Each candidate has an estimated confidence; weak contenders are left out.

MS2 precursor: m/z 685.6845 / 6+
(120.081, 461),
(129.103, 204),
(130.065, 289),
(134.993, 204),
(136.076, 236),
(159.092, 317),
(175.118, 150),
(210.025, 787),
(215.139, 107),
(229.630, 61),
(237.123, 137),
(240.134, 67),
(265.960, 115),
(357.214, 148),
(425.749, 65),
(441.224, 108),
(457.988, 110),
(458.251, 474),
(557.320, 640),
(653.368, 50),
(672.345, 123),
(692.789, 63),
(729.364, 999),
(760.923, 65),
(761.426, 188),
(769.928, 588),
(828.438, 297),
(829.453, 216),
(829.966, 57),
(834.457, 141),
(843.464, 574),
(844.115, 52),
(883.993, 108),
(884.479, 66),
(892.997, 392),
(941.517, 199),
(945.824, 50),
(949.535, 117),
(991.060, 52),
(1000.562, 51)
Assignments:
  175.118 y(1) +R
  458.251 y(3) +PW
  229.630 y(3)²⁺
  557.320 y(4) +V
  672.345 y(5) +D
  729.364 y(6) +G
  828.438 y(7) +V
  941.517 y(8) +L
  357.214 b(3) +EKV
  769.928 b(14)²⁺
  843.464 b(15)²⁺ +F
  892.997 b(16)²⁺ +V
  949.535 b(17)²⁺ +L
  945.824 b(25)³⁺
  441.224 y(3)-NH3
  240.134 b(2)-H2O
  760.923 b(14)-H2O²⁺
  761.426 b(14)-NH3²⁺
  834.457 b(15)-H2O²⁺
  883.993 b(16)-H2O²⁺
  884.479 b(16)-NH3²⁺
  991.060 b(18)-H2O²⁺
  215.139 LT internal
  120.081 immonium F
  136.076 immonium Y
  159.092 immonium W
Best hit: EKVKPLRLLDGSSDFVLTYEDKEGDWM(ox)LVGDVPWR
Reliability: very likely, 90%
Other possibilities: none found
Backbone bonds with an ion: 13 of 34 | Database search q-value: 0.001 | Observed mass: 4108.063 Da | Order taken from the database: E1-V3, K4-D14, T18-D25, W26-M27, P33-W34

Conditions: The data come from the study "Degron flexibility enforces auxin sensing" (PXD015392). The sample was taken from Arabidopsis thaliana. The protease used was trypsin. MS instrument: Q Exactive Plus.